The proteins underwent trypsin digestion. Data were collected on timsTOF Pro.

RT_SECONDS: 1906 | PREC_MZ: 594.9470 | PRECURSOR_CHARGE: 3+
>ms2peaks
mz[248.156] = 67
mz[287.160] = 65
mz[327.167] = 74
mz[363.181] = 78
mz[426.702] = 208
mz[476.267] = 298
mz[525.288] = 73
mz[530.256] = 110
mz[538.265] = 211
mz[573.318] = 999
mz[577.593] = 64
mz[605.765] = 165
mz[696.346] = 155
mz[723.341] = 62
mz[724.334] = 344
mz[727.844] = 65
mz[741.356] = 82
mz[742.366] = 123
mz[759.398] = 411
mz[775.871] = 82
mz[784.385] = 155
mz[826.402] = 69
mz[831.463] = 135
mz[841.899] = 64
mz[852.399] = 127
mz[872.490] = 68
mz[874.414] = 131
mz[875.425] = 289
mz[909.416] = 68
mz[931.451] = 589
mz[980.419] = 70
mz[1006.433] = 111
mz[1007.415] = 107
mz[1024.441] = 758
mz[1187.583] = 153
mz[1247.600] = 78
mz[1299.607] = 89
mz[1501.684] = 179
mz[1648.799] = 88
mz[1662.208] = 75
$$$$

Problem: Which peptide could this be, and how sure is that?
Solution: TDLHAWQGDWPLDTK
Confidence: confident

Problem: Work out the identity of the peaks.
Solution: 248.156 -> y2, 363.181 -> y3, 476.267 -> y4, 573.318 -> y5, 287.160 -> y5 2+, 759.398 -> y6, 874.414 -> y7, 931.451 -> y8, 530.256 -> y9 2+, 538.265 -> b5, 724.334 -> b6, 852.399 -> b7, 426.702 -> b7 2+, 909.416 -> b8, 1024.441 -> b9, 605.765 -> b10 2+, 742.366 -> y6-NH3, 1299.607 -> y11-NH3, 1006.433 -> b9-H2O, 1007.415 -> b9-NH3, 696.346 -> a6

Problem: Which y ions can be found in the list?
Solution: y2, y3, y4, y5, y6, y7, y8 and y9.

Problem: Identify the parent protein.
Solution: alcohol dehydrogenase (PDIGIT_LOCUS2029, A0A9W4U311), residues 48 to 62.

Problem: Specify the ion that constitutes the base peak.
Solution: What appears at m/z 573.318 is y5, namely the last 5 residues (PLDTK), charge 1+.

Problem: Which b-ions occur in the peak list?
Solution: b5, b6, b7, b8, b9 and b10.